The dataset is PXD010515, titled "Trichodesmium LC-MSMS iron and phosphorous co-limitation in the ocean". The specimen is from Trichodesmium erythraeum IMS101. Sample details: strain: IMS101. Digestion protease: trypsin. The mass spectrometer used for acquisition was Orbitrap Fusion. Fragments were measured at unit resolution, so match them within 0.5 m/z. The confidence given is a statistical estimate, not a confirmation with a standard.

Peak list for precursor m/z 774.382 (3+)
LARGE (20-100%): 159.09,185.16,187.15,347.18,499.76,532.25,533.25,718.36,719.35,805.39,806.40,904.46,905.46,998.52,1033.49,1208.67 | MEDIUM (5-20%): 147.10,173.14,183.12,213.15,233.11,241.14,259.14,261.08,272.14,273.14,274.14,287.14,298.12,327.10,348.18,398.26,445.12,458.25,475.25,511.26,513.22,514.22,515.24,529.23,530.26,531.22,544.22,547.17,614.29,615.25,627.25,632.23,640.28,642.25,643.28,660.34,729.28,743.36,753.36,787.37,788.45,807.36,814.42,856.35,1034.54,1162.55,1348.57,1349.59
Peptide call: MESQALLTVGEEEVSWGQSLK
How sure: 99%
Mods: none
Intensity explained: 54%
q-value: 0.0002
Organism: Trichodesmium erythraeum
Residues the ladder does not order: M1-E2, S3-A5, L7-V9, G10-E11, S19-L20
Annotation: 147.10 y1+, 347.18 y3+, 475.25 y4+, 532.25 y5+, 718.36 y6+, 805.39 y7+, 904.46 y8+, 1033.49 y9+, 1162.55 y10+, 1348.57 y12+, 261.08 b2+, 547.17 b5+, 660.34 b6+, 458.25 y4-NH3+, 515.24 y5-NH3+, 787.37 y7-H2O+, 529.23 b5-H2O+, 642.25 b6-H2O+, 856.35 b8-H2O+, 233.11 a2+, 632.23 a6+, 159.09 imm W, 533.25 y5+ isotope, 719.35 y6+ isotope, 806.40 y7+ isotope, 905.46 y8+ isotope, 1034.54 y9+ isotope